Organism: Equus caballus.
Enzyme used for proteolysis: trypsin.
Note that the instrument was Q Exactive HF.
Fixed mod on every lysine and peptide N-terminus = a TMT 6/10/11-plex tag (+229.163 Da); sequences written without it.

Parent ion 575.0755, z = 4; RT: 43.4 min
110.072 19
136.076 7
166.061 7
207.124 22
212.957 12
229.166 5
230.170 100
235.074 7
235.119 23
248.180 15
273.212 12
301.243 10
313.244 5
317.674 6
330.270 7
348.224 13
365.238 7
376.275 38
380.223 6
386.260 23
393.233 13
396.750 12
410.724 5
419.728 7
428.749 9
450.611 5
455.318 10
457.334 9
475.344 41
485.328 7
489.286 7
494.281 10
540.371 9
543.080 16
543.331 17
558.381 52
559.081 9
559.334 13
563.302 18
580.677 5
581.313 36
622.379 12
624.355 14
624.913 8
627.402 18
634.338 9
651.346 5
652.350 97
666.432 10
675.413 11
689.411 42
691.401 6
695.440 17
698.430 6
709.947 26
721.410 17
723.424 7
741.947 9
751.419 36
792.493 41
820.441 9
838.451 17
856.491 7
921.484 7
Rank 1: YTSAVSM(+15.99)VKPHM(+15.99)VK (confidence 99%)
Modified residues: oxidation on M7 and oxidation on M12
Elemental formula: C94[13C]12H176N21[15N]3O27S2
Explained intensity: 65%
Bond coverage: 11 of 13
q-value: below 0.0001
Protein match: Coenzyme Q10A (COQ10A, F6UE43)
Residues: 148-161
Precursor neutral mass: 2296.273 Da
Order not fixed by the main ion series: M7-K9
Interpreted peaks:
110.072: imm H
136.076: imm Y
230.170: whole tag
348.224: y(4)-CH4SO++
365.238: a(1)
376.275: y(1)
380.223: y(4)++
393.233: b(1)
396.750: y(5)-CH4SO++
428.749: y(5)++
457.334: y(2)-H2O
475.344: y(2)
494.281: b(2)
558.381: y(3)-CH4SO
559.081: p-CH4SO++++
559.334: p-CH4SO++++ isotope
563.302: b(3)-H2O
581.313: b(3)
622.379: y(3)
624.355: a(4)
634.338: b(4)-H2O
652.350: b(4)
691.401: int SM(+15.99)VK
695.440: y(4)-CH4SO
721.410: b(9)++
723.424: a(5)
751.419: b(5)
792.493: y(5)-CH4SO
820.441: b(6)-H2O
838.451: b(6)
856.491: y(5)
921.484: b(7)-CH4SO